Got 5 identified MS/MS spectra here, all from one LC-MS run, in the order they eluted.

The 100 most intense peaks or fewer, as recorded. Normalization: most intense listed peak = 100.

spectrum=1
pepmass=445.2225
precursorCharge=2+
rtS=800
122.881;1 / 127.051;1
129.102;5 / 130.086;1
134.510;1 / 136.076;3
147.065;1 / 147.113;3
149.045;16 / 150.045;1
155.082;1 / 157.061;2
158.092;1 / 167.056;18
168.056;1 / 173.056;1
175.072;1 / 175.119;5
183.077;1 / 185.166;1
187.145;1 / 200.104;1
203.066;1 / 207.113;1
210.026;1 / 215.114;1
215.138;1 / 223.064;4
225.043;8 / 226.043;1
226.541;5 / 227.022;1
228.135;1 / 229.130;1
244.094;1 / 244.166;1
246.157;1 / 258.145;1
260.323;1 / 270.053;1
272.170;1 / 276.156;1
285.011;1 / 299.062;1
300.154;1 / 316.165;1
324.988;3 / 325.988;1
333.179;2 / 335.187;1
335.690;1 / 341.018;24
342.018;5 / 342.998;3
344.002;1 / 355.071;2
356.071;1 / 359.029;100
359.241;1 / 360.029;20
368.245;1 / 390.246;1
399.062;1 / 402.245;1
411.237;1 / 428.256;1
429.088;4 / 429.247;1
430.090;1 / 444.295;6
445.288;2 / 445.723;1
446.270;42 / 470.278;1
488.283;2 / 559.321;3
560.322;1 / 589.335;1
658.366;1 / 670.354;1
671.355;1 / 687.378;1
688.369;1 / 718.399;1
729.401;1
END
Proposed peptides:
* SDQAELAR	0.90
Precursor mass error: +0.4 ppm
Identified fragments: y1 +R 175.12 | y2 +A 246.16 | y3 +L 359.24 | y4 +E 488.28 | y5 +A 559.32 | y6 +Q 687.38 | b2 +SD 203.07 | y1-NH3 158.09 | y2-NH3 229.13 | y4-H2O 470.28 | y6-NH3 670.35 | y6-H2O 2+ 335.19 | a2 175.07 | y6-H2O 2+ M+1 335.69 | y5 M+1 560.32

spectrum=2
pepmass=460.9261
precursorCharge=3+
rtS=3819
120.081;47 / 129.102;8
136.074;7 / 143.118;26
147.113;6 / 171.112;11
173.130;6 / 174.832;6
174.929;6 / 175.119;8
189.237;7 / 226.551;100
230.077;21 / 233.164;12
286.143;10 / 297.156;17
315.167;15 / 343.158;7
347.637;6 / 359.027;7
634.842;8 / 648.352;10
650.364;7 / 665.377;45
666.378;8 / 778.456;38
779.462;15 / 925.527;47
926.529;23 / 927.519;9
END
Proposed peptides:
* LGDGLFLNTFRK	0.99
Precursor mass error: +0.2 ppm
Identified fragments: y1 +K 147.11 | y5 665.38 | y6 +L 778.46 | y7 +F 925.53 | b2 +LG 171.11 | b3 +D 286.14 | b4 +G 343.16 | y1-H2O 129.10 | y5-NH3 648.35 | a2 143.12 | a4 315.17 | GDG internal 230.08 | imm F 120.08 | y5 M+1 666.38 | y6 M+1 779.46 | y7 M+1 926.53

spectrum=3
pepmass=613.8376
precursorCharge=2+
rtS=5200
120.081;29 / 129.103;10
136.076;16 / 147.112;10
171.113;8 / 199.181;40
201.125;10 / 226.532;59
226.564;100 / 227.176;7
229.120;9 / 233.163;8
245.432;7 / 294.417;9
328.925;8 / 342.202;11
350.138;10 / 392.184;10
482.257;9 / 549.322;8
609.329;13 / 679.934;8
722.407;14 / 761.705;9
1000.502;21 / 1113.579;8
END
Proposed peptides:
* LLDYIYDALK	0.99
Precursor mass error: +1.0 ppm
Identified fragments: y1 +K 147.11 | y5 609.33 | y6 +I 722.41 | y8 +DY 1000.50 | y9 +L 1113.58 | b2 +LL 227.18 | b3 +D 342.20 | y1-H2O 129.10 | a2 199.18 | LDY internal 392.18 | imm Y 136.08

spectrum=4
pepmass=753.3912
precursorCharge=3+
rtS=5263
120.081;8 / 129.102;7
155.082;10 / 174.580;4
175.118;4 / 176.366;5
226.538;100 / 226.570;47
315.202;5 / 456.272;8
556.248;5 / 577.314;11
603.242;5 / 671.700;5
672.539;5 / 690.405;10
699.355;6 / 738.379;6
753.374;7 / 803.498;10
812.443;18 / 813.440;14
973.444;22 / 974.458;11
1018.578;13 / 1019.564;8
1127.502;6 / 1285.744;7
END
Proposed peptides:
* RWLDQC(cam)NPGLSQLISETLK	0.90
Precursor mass error: -0.3 ppm
Identified fragments: y5 577.31 | y6 +I 690.41 | y7 +L 803.50 | y9 +SQ 1018.58 | y12 +PGL 1285.74 | b3 +RWL 456.27 | b5 +DQ 699.36 | b7 +C(cam)N 973.44 | b9 +PG 1127.50 | y1-H2O 129.10

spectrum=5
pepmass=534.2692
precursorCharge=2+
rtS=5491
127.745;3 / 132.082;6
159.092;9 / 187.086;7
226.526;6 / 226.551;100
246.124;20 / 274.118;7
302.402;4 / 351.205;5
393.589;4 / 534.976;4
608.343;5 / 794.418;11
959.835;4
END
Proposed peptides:
* SWWGSLFGK	0.90
Precursor mass error: +0.2 ppm
Identified fragments: y3 +FGK 351.21 | y6 +GSL 608.34 | y7 +W 794.42 | b2 +SW 274.12 | a2 246.12 | imm W 159.09

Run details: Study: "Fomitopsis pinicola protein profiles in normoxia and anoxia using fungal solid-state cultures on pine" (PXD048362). The sample was taken from Fomitopsis pinicola. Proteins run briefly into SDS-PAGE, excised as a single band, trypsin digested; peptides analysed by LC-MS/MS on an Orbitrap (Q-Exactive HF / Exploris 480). Peptides were generated by digestion with trypsin. Mass spectrometer used: Orbitrap Exploris 480.